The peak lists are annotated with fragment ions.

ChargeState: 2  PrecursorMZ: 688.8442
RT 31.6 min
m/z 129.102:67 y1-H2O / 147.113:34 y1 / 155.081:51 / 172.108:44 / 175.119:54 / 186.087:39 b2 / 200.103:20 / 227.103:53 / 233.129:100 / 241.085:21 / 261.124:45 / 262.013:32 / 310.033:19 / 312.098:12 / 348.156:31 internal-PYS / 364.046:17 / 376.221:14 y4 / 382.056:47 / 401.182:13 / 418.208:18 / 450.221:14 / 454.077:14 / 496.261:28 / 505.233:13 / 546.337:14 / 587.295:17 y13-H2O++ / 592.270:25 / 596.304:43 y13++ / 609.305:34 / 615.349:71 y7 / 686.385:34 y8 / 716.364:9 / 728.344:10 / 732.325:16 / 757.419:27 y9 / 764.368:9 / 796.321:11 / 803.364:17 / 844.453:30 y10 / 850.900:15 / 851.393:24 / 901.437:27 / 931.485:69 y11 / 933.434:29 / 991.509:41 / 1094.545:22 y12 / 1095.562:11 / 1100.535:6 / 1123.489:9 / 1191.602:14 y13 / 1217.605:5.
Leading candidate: ANPYSSAAPAATAGK
Estimated probability: 0.99
Calculated mass: 1375.6732 Da
Share of listed intensity explained: 36%
Cleavages seen: 9 of 14
Protein match: MORC family CW-type zinc finger protein 4 (Morc4, Q8BMD7)
Order not shown by the fragments: A1-N2, P9-A11, T12-G14

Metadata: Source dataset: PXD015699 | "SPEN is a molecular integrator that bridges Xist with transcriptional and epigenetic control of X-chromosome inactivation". The sample is from Mus musculus. Conditions of this sample: material: nuclear extract; extract: GFP-trap immunoprecipitate. Proteolysis: trypsin. Mass spectrometer Q Exactive HF-X, fragmentation HCD.